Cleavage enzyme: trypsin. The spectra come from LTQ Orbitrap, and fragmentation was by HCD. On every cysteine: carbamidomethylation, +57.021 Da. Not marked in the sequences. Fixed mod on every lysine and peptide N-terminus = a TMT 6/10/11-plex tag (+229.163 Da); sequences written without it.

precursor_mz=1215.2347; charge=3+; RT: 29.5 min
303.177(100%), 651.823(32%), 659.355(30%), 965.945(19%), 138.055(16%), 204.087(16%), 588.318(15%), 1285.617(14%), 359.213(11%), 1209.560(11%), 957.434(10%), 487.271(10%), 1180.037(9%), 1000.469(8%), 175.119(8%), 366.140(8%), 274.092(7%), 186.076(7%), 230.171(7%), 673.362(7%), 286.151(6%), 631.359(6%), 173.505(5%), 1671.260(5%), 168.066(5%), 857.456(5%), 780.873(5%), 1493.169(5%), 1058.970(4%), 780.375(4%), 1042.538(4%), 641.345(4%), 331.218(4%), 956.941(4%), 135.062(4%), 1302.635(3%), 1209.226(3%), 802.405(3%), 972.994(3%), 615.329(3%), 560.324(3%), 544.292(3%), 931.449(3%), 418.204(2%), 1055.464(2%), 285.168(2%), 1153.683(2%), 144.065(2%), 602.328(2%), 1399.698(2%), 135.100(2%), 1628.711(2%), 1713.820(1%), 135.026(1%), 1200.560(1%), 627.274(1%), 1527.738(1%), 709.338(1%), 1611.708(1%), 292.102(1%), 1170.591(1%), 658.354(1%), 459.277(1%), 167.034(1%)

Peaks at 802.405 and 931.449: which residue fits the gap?
The difference is 129.044, which corresponds to glutamate (E), residue mass 129.043.

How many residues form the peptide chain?
33 residues long.

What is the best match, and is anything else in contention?
EQTAPTGQGADIEADQGGEAADSQREEAIADQR - near certain

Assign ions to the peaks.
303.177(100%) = y_2, 651.823(32%) = y_11^2, 659.355(30%) = b_4, 965.945(19%) = y_18^2, 138.055(16%) = ?, 204.087(16%) = ?, 588.318(15%) = b_3, 1285.617(14%) = b_11, 359.213(11%) = b_1, 1209.560(11%) = parent-17^3, 957.434(10%) = y_18-17^2, 487.271(10%) = b_2, 1180.037(9%) = y_22^2, 1000.469(8%) = ?, 175.119(8%) = y_1, 366.140(8%) = ?, 274.092(7%) = ?, 186.076(7%) = ?, 230.171(7%) = whole tag, 673.362(7%) = y_6, 286.151(6%) = y_2-17, 631.359(6%) = a_4, 173.505(5%) = ?, 1671.260(5%) = b_31^2, 168.066(5%) = ?, 857.456(5%) = b_6, 780.873(5%) = y_14^2 isotope, 1493.169(5%) = y_29^2, 1058.970(4%) = y_20^2, 780.375(4%) = y_14^2, 1042.538(4%) = b_8, 641.345(4%) = b_4-18, 331.218(4%) = a_1, 956.941(4%) = y_18-18^2, 135.062(4%) = ?, 1302.635(3%) = y_11, 1209.226(3%) = parent-18^3, 802.405(3%) = y_7, 972.994(3%) = ?, 615.329(3%) = ?, 560.324(3%) = a_3, 544.292(3%) = ?, 931.449(3%) = y_8, 418.204(2%) = y_3, 1055.464(2%) = ?, 285.168(2%) = y_2-18, 1153.683(2%) = ?, 144.065(2%) = ?, 602.328(2%) = y_5, 1399.698(2%) = ?, 135.100(2%) = ?, 1628.711(2%) = ?, 1713.820(1%) = b_15, 135.026(1%) = ?, 1200.560(1%) = ?, 627.274(1%) = ?, 1527.738(1%) = b_13, 709.338(1%) = y_12^2, 1611.708(1%) = ?, 292.102(1%) = ?, 1170.591(1%) = b_10, 658.354(1%) = ?, 459.277(1%) = a_2, 167.034(1%) = ?

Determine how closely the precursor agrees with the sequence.
A theoretical m/z of 1215.2350 puts the error at -0.3 ppm.